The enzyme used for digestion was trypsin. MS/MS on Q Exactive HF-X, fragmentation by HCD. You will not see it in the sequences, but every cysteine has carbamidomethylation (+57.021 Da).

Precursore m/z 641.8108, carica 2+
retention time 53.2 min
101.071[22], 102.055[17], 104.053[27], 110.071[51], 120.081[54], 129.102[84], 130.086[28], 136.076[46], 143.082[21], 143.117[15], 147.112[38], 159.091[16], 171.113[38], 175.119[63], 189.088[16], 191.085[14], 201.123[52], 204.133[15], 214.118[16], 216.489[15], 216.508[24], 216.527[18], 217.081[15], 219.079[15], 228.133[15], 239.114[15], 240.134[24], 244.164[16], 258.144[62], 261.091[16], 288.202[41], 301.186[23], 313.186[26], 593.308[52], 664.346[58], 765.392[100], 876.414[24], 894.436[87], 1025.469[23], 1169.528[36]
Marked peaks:
175.119 y1
288.202 y2
593.308 y5
664.346 y6
765.392 y7
894.436 y8
1025.469 y9
1169.528 y11
171.113 b2
258.144 b3
240.134 b3-H2O
143.117 a2
191.085 int SM-CO
219.079 int SM
261.091 int ME
102.055 immonium E
104.053 immonium M
Best hit: LGSMETASSMIR (99%)
Modifications: none | Theoretical neutral mass: 1281.6057 Da | Share of listed intensity explained: 51% | Cleavages seen: 9 of 11 | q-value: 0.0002